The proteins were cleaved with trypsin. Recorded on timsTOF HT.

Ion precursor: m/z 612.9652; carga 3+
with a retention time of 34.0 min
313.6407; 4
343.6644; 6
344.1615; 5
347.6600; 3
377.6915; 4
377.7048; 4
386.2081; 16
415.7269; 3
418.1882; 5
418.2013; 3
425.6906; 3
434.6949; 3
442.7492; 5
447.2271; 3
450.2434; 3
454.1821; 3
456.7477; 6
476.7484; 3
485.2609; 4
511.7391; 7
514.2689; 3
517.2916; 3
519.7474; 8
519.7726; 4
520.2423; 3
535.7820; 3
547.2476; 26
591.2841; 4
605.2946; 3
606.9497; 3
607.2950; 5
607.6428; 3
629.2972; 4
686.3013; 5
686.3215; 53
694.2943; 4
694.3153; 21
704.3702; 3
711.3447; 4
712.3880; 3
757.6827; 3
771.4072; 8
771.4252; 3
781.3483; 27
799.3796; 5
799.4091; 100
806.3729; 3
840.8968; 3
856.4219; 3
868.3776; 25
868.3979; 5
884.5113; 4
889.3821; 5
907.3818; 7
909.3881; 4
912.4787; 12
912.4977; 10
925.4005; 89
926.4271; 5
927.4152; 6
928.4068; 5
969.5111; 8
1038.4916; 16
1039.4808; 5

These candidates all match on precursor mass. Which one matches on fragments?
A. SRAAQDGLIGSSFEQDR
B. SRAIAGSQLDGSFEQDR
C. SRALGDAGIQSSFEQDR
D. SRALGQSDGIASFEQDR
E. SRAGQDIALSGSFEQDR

A; SRAAQDGLIGSSFEQDR. Looking at matched b and y ions, we get 20 for A, 9 for B, 9 for C, 6 for D and 11 for E.

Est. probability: 0.99
Fragment ions:
799.41  b8+
925.40  y8+
686.32  b7+
781.35  y6+
547.25  y4+
868.38  y7+
694.32  y5+
386.21  b4+
1038.49  y9+
912.50  b9+
969.51  b10+
519.75  y9++
771.41  a8+
907.38  y8-H2O+
456.75  b9++
343.66  b7++
607.30  prec-NH3+++
485.26  b10++
519.77  b11-H2O++
629.30  b6+
418.20  y3+
434.69  y7++
425.69  y7-H2O++
514.27  b5+
476.75  b10-NH3++
347.66  y5++